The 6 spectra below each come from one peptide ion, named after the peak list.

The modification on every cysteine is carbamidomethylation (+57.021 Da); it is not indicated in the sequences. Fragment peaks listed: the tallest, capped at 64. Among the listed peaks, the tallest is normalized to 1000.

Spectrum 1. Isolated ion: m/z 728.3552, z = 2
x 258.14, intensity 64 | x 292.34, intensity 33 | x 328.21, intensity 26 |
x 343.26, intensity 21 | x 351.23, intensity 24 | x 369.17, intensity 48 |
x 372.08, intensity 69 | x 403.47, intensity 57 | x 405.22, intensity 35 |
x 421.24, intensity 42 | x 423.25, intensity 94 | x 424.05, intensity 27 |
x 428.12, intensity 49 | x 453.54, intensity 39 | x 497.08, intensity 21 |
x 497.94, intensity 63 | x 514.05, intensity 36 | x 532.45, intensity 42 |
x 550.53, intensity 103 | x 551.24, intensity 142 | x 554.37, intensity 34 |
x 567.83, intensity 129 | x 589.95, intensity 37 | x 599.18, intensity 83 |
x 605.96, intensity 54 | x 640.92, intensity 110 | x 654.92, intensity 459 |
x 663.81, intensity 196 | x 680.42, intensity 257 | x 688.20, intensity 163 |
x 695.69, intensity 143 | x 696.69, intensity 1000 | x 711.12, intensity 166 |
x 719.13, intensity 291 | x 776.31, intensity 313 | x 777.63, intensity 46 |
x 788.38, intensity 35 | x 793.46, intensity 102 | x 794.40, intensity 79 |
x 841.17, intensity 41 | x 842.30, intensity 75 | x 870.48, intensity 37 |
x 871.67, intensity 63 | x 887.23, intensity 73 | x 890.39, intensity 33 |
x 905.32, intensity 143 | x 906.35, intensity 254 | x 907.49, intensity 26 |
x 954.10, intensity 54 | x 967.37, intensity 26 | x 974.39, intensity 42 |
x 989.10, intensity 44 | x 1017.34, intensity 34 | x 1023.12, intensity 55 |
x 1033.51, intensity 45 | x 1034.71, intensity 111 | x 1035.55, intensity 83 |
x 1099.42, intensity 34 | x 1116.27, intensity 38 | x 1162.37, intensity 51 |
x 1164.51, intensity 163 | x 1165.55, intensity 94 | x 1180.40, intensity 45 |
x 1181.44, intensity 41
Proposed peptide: YKEELIEKM(ox)QE
Certainty: 0.99
PTMs: oxidation on M9
Intensity explained: 37%
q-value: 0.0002
Protein match: Ribosomal protein uL24-like (RPL26L1, Q9UNX3)
Identified fragments: 654.92 b10++, 776.31 b6, 680.42 y5, 906.35 y7, 1164.51 y9, 905.32 b7, 551.24 y4, 550.53 b4, 793.46 y6, 423.25 y3, 1165.55 y9 M+1, 258.14 y2-H2O, 1033.51 b8, 421.24 b3, 405.22 y3-H2O, 292.34 b2, 907.49 y7 M+1

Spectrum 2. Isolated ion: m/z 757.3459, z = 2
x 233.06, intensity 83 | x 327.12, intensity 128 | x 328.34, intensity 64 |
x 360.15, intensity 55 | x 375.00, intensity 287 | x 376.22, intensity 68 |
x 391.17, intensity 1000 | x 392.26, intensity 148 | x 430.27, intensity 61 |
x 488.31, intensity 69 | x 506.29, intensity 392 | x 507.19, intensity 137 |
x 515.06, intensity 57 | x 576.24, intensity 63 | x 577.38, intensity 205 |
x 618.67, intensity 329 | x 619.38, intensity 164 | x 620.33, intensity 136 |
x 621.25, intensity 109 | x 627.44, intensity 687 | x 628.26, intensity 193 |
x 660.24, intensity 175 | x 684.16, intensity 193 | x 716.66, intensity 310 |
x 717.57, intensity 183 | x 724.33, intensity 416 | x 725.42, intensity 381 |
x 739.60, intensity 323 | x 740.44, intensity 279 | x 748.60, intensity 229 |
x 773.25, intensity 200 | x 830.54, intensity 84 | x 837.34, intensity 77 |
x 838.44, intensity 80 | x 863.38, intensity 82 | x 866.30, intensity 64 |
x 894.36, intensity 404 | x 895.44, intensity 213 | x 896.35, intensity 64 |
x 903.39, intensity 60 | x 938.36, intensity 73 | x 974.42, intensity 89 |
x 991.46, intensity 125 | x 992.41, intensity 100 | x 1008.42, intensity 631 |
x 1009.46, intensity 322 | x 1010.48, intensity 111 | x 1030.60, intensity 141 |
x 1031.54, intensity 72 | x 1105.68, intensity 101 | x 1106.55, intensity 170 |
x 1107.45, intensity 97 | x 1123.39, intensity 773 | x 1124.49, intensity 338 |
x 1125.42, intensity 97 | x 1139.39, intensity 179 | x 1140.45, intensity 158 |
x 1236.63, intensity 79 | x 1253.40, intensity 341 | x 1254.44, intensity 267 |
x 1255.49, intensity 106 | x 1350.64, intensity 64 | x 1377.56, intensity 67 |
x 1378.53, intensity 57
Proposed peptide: FINMNGLM(ox)ADPM(ox)K
Certainty: 0.99
PTMs: oxidation on M8 and oxidation on M12
Intensity explained: 63%
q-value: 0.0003
Protein match: Nuclear receptor corepressor 2 (NCOR2, Q9Y618)
Identified fragments: 391.17 y3, 1123.39 b10, 627.44 y11++, 1008.42 y9, 724.33 y6, 894.36 y8, 506.29 y4 or b4, 1253.40 y11, 1124.49 b10 M+1, 1009.46 y9 M+1, 375.00 b3, 1254.44 y11 M+1, 748.60 precursor-H2O++, 895.44 y8 M+1, 577.38 y5, 773.25 b7-NH3, 1139.39 y10, 660.24 b6-NH3, 1106.55 b10-NH3, 1140.45 y10 M+1, 392.26 y3 M+1, 991.46 b9-NH3 or y9-NH3, 1107.45 b10-NH3 M+1, 233.06 a2, 1236.63 y11-NH3, 837.34 y7, 1350.64 b12-NH3

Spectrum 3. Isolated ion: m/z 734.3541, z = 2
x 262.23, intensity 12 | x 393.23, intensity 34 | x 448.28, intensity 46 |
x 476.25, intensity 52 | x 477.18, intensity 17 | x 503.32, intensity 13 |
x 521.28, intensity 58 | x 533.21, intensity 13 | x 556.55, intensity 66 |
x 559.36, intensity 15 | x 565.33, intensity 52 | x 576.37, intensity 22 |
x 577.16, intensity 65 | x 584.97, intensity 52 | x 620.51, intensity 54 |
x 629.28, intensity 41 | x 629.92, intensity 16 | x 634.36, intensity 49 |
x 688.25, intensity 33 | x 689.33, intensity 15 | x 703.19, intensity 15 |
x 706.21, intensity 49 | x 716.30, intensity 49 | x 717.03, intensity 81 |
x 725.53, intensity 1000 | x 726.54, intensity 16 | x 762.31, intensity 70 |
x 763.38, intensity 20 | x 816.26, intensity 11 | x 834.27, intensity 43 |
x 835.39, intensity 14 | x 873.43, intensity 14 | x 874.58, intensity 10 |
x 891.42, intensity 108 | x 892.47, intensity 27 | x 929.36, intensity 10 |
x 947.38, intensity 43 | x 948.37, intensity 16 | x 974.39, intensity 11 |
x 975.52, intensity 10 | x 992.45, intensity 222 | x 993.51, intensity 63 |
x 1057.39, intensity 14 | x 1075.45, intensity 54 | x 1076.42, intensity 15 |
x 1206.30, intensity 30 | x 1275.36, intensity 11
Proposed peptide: MFNQEERASLSR
Certainty: 0.98
PTMs: none
Intensity explained: 47%
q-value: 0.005
Protein match: BRD4-interacting chromatin-remodeling complex-associated protein-like (BICRAL, Q6AI39)
Identified fragments: 725.53 precursor-H2O++, 762.31 b6-NH3, 521.28 b4, 947.38 y8, 393.23 b3, 1206.30 b10, 763.38 b6-NH3 M+1, 948.37 y8 M+1, 533.21 y5

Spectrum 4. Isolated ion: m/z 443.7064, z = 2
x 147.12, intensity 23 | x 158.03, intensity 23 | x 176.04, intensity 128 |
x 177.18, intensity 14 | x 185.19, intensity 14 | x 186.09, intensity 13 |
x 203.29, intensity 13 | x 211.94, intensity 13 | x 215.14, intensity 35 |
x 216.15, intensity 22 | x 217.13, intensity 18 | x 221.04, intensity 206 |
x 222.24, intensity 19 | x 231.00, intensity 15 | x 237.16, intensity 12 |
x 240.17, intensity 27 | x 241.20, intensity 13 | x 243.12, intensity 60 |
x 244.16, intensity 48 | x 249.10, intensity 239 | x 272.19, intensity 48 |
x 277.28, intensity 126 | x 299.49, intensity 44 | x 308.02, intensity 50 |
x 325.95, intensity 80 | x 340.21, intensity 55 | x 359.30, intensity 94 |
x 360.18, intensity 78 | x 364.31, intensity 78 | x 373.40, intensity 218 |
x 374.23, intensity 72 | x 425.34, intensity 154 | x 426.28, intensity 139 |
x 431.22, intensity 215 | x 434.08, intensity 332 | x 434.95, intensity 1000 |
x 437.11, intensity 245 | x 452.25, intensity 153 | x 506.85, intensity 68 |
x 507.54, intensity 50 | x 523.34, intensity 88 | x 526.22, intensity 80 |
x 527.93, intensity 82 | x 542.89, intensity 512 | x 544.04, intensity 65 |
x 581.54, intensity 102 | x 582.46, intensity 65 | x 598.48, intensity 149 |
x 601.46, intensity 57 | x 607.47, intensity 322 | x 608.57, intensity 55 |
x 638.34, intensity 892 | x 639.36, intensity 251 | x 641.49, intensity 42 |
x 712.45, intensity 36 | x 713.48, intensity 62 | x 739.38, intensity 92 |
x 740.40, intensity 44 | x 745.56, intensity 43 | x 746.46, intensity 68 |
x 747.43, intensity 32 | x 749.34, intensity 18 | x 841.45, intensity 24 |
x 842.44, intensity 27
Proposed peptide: FTDAYNR
Certainty: 0.99
PTMs: none
Intensity explained: 42%
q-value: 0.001
Protein match: Histone-lysine N-methyltransferase SETD1B (SETD1B, Q9UPS6)
Identified fragments: 434.95 precursor-H2O++, 638.34 y5, 639.36 y5 M+1, 249.10 b2, 221.04 a2, 452.25 y3, 739.38 y6, 523.34 y4, 364.31 b3, 272.19 y2-NH3, 740.40 y6 M+1, 712.45 b6, 158.03 y1-NH3

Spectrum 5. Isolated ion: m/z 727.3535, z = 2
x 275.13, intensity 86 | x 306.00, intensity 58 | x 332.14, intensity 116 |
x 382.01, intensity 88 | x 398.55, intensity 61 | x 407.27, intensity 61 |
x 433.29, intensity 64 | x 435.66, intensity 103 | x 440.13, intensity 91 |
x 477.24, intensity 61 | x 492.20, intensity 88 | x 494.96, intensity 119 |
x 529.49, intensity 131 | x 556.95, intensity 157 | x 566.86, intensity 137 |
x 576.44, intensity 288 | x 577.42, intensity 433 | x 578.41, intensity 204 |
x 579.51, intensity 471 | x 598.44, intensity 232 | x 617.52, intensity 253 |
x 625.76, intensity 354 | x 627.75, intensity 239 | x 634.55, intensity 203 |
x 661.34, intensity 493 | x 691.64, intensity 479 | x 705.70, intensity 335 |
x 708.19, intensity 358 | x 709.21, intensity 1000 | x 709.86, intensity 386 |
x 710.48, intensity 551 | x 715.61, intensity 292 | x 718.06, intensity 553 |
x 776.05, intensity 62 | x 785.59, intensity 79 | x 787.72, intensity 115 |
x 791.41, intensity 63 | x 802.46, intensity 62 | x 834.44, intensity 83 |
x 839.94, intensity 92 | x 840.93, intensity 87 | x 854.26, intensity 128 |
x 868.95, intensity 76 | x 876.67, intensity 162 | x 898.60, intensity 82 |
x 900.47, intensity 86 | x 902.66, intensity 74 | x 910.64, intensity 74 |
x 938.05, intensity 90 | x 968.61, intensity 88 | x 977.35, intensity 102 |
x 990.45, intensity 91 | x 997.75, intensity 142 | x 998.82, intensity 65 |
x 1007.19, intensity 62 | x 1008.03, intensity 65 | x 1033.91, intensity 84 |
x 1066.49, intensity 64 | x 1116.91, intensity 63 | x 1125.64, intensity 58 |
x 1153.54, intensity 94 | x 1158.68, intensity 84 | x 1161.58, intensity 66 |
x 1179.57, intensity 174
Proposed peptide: (pyro)-QYTTTTCVQLQK
Certainty: 0.99
PTMs: cyclisation to pyroglutamate on the N-terminus
Intensity explained: 17%
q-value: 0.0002
Protein match: Huntingtin (HTT, P42858)
Identified fragments: 718.06 precursor-H2O++, 661.34 b6-H2O, 598.44 y5-NH3, 1179.57 b10 or y10, 876.67 y7, 977.35 y8, 275.13 b2 or y2, 1066.49 b9, 477.24 b4

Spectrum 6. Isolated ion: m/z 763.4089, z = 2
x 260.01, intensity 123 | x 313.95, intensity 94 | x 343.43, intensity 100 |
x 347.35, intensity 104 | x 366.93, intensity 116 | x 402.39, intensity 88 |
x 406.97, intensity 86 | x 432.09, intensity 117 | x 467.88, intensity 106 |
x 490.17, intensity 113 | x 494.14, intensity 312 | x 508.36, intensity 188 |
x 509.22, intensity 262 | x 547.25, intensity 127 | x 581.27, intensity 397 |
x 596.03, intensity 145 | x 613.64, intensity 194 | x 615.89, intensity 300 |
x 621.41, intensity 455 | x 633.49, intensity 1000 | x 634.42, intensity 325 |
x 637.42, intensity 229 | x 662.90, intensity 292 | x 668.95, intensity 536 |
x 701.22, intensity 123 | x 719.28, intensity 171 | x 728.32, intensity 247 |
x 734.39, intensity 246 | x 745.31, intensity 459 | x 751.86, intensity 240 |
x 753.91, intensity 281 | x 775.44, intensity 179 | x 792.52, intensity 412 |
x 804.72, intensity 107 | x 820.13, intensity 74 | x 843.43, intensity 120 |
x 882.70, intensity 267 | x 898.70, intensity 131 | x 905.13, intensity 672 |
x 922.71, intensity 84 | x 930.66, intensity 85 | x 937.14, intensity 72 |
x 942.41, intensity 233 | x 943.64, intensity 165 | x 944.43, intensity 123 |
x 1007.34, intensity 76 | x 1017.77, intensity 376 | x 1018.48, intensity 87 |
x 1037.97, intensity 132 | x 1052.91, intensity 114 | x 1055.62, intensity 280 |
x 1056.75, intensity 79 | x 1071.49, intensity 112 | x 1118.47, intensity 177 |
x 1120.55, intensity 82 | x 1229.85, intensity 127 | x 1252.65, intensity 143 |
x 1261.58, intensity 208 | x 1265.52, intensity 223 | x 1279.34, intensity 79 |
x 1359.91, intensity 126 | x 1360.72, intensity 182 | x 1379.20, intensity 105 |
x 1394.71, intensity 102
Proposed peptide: LAPLLLGNPQPM(ox)VM(ox)
Certainty: 0.99
PTMs: oxidation on M12 and oxidation on M14
Intensity explained: 27%
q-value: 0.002
Protein match: Anaphase-promoting complex subunit 1 (ANAPC1, Q9H1A4)
Identified fragments: 905.13 y8, 621.41 b6, 792.52 b8, 1017.77 b10, 509.22 y4, 734.39 y6, 637.42 y5, 1261.58 b12, 508.36 b5, 1360.72 b13, 775.44 b8-NH3, 1018.48 y9

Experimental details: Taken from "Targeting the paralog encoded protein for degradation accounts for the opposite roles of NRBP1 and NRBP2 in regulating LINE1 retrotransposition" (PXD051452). Species sampled: Homo sapiens. Digestion: trypsin. MS2 resolution: low (0.5 m/z tolerance).